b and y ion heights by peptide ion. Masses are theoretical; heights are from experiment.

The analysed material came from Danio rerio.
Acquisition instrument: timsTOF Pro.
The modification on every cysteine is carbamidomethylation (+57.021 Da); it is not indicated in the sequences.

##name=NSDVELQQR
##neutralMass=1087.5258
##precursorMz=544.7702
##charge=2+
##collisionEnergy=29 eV
|mass/charge|relative abundance|Ion|
|:---|:---|:---|
|202.082|9|b2|
|303.178|12|y2|
|317.109|10|b3|
|416.178|14|b4|
|431.236|14|y3|
|544.320|32|y4|
|545.220|2|b5|
|658.304|4|b6|
|673.363|100|y5|
|772.431|20|y6|
|786.363|2|b7|
|887.458|18|y7|
|974.490|11|y8|

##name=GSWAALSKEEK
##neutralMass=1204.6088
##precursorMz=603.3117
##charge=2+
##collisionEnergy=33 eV
|mass/charge|relative abundance|Ion|
|:---|:---|:---|
|331.140|36|b3|
|402.177|33|b4|
|405.198|74|y3|
|473.214|48|b5|
|533.293|60|y4|
|586.298|45|b6|
|620.325|100|y5|
|733.409|87|y6|
|804.446|78|y7|
|875.483|54|y8|
|930.468|39|b9|
|1061.563|14|y9|

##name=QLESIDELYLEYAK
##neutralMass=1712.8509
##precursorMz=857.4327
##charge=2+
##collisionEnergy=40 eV
|mass/charge|relative abundance|Ion|
|:---|:---|:---|
|242.150|100|b2|
|371.193|42|b3|
|381.213|90|y3|
|458.225|83|b4|
|510.256|62|y4|
|571.309|15|b5|
|623.340|80|y5|
|686.336|52|b6|
|786.403|57|y6|
|815.378|35|b7|
|899.487|37|y7|
|928.462|17|b8|
|1028.530|95|y8|
|1091.526|15|b9|
|1143.557|63|y9|
|1204.610|17|b10|
|1343.673|18|y11|
|1472.716|17|y12|

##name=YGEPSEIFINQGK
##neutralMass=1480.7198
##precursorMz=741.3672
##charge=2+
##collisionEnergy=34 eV
|mass/charge|relative abundance|Ion|
|:---|:---|:---|
|204.134|18|y2|
|221.092|50|b2|
|332.193|20|y3|
|350.135|100|b3|
|446.236|35|y4|
|447.187|22|b4|
|534.219|16|b5|
|559.320|46|y5|
|663.262|17|b6|
|706.388|63|y6|
|776.346|22|b7|
|819.472|65|y7|
|923.415|6|b8|
|948.515|17|y8|
|1035.547|28|y9|
|1036.499|18|b9|
|1132.600|46|y10|
|1261.642|9|y11|
|1318.664|22|y12|

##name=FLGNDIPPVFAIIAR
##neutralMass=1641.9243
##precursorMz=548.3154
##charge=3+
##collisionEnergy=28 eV
|mass/charge|relative abundance|Ion|
|:---|:---|:---|
|261.160|10|b2|
|359.240|100|y3|
|443.779|44|y8²⁺|
|472.324|34|y4|
|492.305|52|y9²⁺|
|543.361|36|y5|
|547.251|51|b5|
|660.335|13|b6|
|690.430|35|y6|
|789.498|13|y7|
|886.551|21|y8|
|983.604|53|y9|

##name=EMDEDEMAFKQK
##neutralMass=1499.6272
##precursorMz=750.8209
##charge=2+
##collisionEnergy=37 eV
|mass/charge|relative abundance|Ion|
|:---|:---|:---|
|261.090|35|b2|
|275.171|35|y2|
|376.117|35|b3|
|403.266|100|y3|
|505.160|49|b4|
|550.335|73|y4|
|620.187|35|b5|
|621.372|25|y5|
|749.229|26|b6|
|752.412|53|y6|
|880.270|19|b7|
|881.455|70|y7|
|951.307|8|b8|
|996.482|10|y8|
|1125.525|19|y9|
|1240.551|40|y10|

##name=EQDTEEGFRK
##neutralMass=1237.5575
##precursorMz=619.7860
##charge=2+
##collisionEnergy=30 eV
|mass/charge|relative abundance|Ion|
|:---|:---|:---|
|303.214|56|y2|
|450.282|100|y3|
|507.304|72|y4|
|603.226|13|b5|
|636.346|56|y5|
|732.268|72|b6|
|765.389|31|y6|
|789.290|31|b7|
|866.437|31|y7|
|981.464|97|y8|
|1109.522|14|y9|

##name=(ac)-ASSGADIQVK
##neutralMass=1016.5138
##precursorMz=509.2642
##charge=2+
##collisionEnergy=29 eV
|mass/charge|relative abundance|Ion|
|:---|:---|:---|
|246.181|20|y2|
|345.140|14|b4|
|374.240|46|y3|
|487.324|100|y4|
|531.205|22|b6|
|602.351|26|y5|
|673.388|28|y6|
|730.409|72|y7|
|817.441|35|y8|
|904.473|11|y9|

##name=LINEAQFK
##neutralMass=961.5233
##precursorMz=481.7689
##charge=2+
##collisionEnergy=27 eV
|mass/charge|relative abundance|Ion|
|:---|:---|:---|
|227.175|32|b2|
|294.181|58|y2|
|341.218|32|b3|
|422.240|21|y3|
|470.261|15|b4|
|493.277|90|y4|
|541.298|6|b5|
|622.320|38|y5|
|736.362|100|y6|
|816.425|22|b7|
|849.446|21|y7|

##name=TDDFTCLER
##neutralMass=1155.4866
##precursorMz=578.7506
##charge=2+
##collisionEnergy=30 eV
|mass/charge|relative abundance|Ion|
|:---|:---|:---|
|304.162|100|y2|
|332.109|57|b3|
|417.246|54|y3|
|479.177|14|b4|
|577.276|51|y4|
|678.324|82|y5|
|825.392|83|y6|
|940.419|65|y7|
|1055.446|18|y8|

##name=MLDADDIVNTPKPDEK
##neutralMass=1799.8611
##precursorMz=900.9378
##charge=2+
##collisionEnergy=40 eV
|mass/charge|relative abundance|Ion|
|:---|:---|:---|
|276.155|41|y2|
|360.159|27|b3|
|391.182|38|y3|
|431.196|41|b4|
|488.235|100|y4|
|546.223|38|b5|
|616.330|13|y5|
|661.250|45|b6|
|713.383|49|y6|
|774.334|18|b7|
|814.430|31|y7|
|873.402|29|b8|
|928.473|77|y8|
|987.445|5|b9|
|1027.542|21|y9|
|1088.493|22|b10|
|1140.626|8|y10|
|1255.653|15|y11|
|1313.641|4|b12|
|1370.680|4|y12|
|1441.717|9|y13|
|1525.720|10|b14|

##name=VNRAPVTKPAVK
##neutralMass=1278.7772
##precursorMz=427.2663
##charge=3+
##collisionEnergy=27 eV
|mass/charge|relative abundance|Ion|
|:---|:---|:---|
|246.181|14|y2|
|269.658|21|b5²⁺|
|317.218|21|y3|
|319.193|13|b6²⁺|
|370.220|28|b3|
|414.271|35|y4|
|441.257|100|b4|
|482.290|15|b9²⁺|
|517.809|12|b10²⁺|
|538.310|14|b5|
|542.366|7|y5|
|567.343|9|b11²⁺|
|590.862|17|y11²⁺|
|637.378|12|b6|
|643.414|8|y6|
|738.426|22|b7|
|742.482|9|y7|
|839.535|11|y8|
|866.521|7|b8|
|910.572|32|y9|

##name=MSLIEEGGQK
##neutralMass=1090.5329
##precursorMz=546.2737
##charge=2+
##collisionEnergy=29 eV
|mass/charge|relative abundance|Ion|
|:---|:---|:---|
|219.080|28|b2|
|332.164|39|b3|
|332.193|30|y3|
|389.214|94|y4|
|445.248|10|b4|
|518.257|60|y5|
|574.291|21|b5|
|647.299|100|y6|
|760.355|19|b7|
|760.384|70|y7|
|873.468|29|y8|
|960.500|19|y9|

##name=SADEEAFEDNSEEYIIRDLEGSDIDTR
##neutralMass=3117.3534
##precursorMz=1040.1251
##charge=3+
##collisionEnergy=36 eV
|mass/charge|relative abundance|Ion|
|:---|:---|:---|
|403.146|50|b4|
|532.189|100|b5|
|603.226|51|b6|
|638.810|71|y11²⁺|
|763.358|12|y7|
|879.337|70|b8|
|892.401|62|y8|
|999.932|12|b17²⁺|
|1063.006|32|y18²⁺|
|1113.987|49|b19²⁺|
|1120.512|14|y10|
|1185.041|34|y20²⁺|
|1258.575|29|y21²⁺|
|1294.093|46|y22²⁺|
|1358.615|49|y23²⁺|